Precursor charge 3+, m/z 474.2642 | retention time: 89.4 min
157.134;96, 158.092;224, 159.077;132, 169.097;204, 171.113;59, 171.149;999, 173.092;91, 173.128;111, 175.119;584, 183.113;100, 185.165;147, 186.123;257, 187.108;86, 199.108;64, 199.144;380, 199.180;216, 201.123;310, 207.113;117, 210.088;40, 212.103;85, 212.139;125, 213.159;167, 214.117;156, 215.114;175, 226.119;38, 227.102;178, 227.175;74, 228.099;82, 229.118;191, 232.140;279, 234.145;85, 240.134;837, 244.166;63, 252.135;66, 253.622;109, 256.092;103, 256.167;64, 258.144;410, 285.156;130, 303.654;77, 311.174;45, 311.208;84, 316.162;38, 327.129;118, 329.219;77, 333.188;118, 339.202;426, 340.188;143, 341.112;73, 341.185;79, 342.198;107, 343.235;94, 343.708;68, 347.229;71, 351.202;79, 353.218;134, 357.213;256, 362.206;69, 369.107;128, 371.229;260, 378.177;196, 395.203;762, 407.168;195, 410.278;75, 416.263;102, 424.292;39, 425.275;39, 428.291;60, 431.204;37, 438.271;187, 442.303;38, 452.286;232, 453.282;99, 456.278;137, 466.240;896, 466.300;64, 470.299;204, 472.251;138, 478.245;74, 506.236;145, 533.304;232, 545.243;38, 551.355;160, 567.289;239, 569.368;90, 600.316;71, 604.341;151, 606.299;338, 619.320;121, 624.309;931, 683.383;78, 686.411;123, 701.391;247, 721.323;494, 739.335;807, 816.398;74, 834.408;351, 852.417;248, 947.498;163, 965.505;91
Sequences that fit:
- VVGTVLLDGTAYGR [99%]
Mods: none; Precursor mass error: -1.0 ppm; Backbone bonds with an ion: 12 of 13; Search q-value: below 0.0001; Taxon: Ruegeria pomeroyi; Observed mass: 1419.771 Da; Order taken from the database: none
Explained peaks:
mz,ion
158.092,y1-NH3
159.077,internal GT
171.149,a2
173.092,internal TA
173.128,internal TV-CO
175.119,y1
183.113,internal TV-H2O
185.165,internal VL-CO
199.144,b2
199.180,internal LL-CO
201.123,internal TV
213.159,internal VL
215.114,y2-NH3
227.175,internal LL
229.118,internal LD
232.140,y2
240.134,internal VGT-H2O
256.167,b3
258.144,internal VGT
303.654,y6-H2O++
329.219,a4
339.202,b4-H2O
357.213,b4
371.229,internal GTVL
378.177,y3-NH3
395.203,y3
438.271,b5-H2O
456.278,b5
466.240,y4
551.355,b6-H2O
567.289,y5
569.368,b6
606.299,y6-H2O
624.309,y6
721.323,y7-H2O
739.335,y7
834.408,y8-H2O
852.417,y8
947.498,y9-H2O
965.505,y9

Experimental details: Organisms in this study: Alteromonas macleodii and Ruegeria pomeroyi DSS-3. Conditions of this sample: strain: DSS-3; material: cells; medium: acetate. Enzymatic digestion was performed using trypsin. MS/MS acquired on Orbitrap Fusion.